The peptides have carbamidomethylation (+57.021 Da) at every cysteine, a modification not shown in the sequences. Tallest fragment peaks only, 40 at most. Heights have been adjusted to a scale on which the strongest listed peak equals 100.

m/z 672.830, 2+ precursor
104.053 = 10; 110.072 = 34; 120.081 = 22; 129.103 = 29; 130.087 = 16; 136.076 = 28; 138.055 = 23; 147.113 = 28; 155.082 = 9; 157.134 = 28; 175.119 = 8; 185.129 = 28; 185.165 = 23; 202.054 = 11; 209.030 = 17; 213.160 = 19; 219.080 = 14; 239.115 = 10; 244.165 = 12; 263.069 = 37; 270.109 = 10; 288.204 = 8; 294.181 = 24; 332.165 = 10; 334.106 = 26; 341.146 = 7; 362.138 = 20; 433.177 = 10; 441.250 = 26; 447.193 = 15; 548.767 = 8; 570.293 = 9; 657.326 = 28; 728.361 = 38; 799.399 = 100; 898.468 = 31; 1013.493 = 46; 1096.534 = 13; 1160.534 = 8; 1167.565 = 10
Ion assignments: [(147.113, "y1"), (294.181, "y2"), (441.250, "y3"), (570.293, "y4"), (657.326, "y5"), (728.361, "y6"), (799.399, "y7"), (898.468, "y8"), (1013.493, "y9"), (1160.534, "y10"), (185.129, "b2"), (332.165, "b3"), (447.193, "b4"), (129.103, "y1-H2O"), (130.087, "y1-NH3"), (1096.534, "y10-CH4SO"), (1167.565, "y11-CH4SO"), (157.134, "a2"), (219.080, "internal-AM[+15.9949]"), (263.069, "internal-M[+15.9949]D"), (334.106, "internal-AM[+15.9949]D"), (362.138, "internal-M[+15.9949]DV"), (433.177, "internal-AM[+15.9949]DV"), (104.053, "immonium M"), (120.081, "immonium F")]
Ranked matches: {"IAM[+15.9949]DVAASEFFK": "firm, 99%"}
Theoretical neutral mass: 1343.6431 Da | Explained intensity: 73% | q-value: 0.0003 | Precursor neutral mass: 1343.645 Da | Residues whose order the peaks leave open: I1-A2

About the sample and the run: This sample is of Trichuris suis origin. Protease: trypsin. Spectra from Q Exactive.